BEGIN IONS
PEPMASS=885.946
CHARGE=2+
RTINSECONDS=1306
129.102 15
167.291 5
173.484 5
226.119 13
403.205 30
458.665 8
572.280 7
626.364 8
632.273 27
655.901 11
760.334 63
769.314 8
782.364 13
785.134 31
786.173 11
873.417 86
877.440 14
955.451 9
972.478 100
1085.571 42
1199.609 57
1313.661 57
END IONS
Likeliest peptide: GTGNKNNIVIQNDNNR - very strong
PTMs: none
Elemental formula: C70H119N27O27
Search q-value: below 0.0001
Protein: HSPA5 (MEDL_40066, A0A8S3T5E1)
Position in protein: 534-549
Measured neutral mass: 1769.877 Da
Stretches of unproven order: G1-K5, N12-D13, N14-R16
Assigned peaks: y3 403.205 | y5 632.273 | y6 760.334 | y7 873.417 | y8 972.478 | y9 1085.571 | y10 1199.609 | y11 1313.661 | b6 572.280 | y8-NH3 955.451 | precursor-NH3++ 877.440

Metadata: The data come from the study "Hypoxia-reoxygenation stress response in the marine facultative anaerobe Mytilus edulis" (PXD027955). Sample species: Mytilus edulis. Experimental condition: material: digestive gland mitochondria; extract: phosphoprotein enrichment; treatment: normoxic control. The sample was digested using trypsin. Instrument used: Q Exactive.